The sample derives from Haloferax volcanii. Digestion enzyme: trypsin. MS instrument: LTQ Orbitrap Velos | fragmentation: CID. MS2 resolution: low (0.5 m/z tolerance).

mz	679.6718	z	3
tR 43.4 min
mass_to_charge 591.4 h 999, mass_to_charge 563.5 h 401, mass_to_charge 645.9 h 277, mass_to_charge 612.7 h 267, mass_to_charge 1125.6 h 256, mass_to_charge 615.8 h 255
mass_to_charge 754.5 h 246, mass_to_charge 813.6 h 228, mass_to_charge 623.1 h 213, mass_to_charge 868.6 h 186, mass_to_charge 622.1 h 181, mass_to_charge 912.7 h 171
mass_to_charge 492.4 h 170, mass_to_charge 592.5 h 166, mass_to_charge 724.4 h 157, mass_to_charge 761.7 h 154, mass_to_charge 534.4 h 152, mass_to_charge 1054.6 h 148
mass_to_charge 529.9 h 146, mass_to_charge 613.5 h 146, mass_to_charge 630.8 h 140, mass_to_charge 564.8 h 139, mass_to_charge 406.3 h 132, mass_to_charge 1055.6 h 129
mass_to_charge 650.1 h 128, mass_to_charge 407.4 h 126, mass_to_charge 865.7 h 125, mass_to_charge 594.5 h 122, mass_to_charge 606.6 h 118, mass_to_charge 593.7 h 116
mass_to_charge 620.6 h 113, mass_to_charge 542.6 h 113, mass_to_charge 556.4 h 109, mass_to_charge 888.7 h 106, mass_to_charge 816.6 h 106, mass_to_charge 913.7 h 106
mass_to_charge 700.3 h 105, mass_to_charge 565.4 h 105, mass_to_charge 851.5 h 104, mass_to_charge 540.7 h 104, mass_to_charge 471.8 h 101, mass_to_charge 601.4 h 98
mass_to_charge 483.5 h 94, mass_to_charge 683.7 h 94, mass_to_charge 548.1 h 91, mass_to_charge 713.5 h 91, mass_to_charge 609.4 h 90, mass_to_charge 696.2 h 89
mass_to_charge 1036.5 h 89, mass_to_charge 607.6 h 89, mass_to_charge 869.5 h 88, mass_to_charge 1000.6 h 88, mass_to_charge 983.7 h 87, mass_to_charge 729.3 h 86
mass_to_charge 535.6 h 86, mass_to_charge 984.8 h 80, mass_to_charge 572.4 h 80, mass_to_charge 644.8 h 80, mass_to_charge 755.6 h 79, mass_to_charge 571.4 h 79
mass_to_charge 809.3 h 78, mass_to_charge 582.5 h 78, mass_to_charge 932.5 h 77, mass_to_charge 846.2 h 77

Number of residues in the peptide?
21 residues long.

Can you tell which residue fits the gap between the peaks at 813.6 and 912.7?
Here the gap is 99.1, a match for valine (V) with its residue mass of 99.1.

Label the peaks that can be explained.
y4 406.3
b11^2+ 492.4
y5 534.4
y11^2+ 563.5
y6 591.4
y6 13C 592.5
b7 601.4
y7 754.5
y7 13C 755.6
b9 813.6
b17^2+ 816.6
y18-H2O^2+ 846.2
y8-NH3 851.5
y8 868.6
y8 13C 869.5
b19^2+ 888.7
b10 912.7
b10 13C 913.7
y20^2+ or b11 983.7
y10 1054.6
y11 1125.6

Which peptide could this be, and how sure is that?
AKEAGSGVLVAGENYGQGSSR
Confidence: confident, 99%

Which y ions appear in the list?
y4, y5, y6, y7, y8, y10 and y11.